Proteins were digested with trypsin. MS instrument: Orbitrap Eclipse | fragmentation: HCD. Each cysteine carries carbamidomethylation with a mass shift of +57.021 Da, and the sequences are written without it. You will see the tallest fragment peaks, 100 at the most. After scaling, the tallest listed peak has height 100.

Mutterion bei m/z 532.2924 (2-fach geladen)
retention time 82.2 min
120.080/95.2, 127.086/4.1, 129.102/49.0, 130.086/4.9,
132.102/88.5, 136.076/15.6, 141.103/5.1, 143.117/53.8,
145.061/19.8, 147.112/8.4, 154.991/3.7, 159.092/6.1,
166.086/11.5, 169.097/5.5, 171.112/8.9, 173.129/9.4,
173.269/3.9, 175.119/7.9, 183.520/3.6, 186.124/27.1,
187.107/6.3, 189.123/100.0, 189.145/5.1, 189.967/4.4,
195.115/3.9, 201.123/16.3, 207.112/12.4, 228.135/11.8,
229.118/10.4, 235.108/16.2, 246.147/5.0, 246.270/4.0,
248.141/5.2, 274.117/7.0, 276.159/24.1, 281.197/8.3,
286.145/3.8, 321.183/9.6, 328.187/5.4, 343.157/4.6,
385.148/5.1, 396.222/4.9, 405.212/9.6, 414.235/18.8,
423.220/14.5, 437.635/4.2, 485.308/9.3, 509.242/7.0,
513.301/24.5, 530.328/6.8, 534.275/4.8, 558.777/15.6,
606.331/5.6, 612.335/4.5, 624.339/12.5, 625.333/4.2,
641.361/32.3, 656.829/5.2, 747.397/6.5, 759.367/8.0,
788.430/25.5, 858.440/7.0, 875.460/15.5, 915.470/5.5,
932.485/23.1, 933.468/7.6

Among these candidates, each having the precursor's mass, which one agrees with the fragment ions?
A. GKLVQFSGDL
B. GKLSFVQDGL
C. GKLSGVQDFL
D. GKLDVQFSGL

GKLDVQFSGL, option D. The b and y ion matches total 3 for A, 5 for B, 3 for C and 12 for D.

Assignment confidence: 0.99
Peak assignments: 120.080 F immonium, 132.102 y1, 145.061 internal-SG, 169.097 b2-NH3, 171.112 y2-H2O, 186.124 b2, 189.123 y2, 201.123 internal-LD-CO, 207.112 internal-FS-CO, 228.135 internal-VQ, 229.118 internal-LD, 235.108 internal-FS, 276.159 y3, 281.197 b3-H2O, 321.183 b6 2+, 328.187 internal-LDV, 396.222 b4-H2O, 405.212 y4-H2O, 414.235 b4, 423.220 y4, 485.308 a5, 513.301 b5, 624.339 b6-NH3, 641.361 b6, 788.430 b7, 858.440 b8-NH3, 875.460 b8, 932.485 b9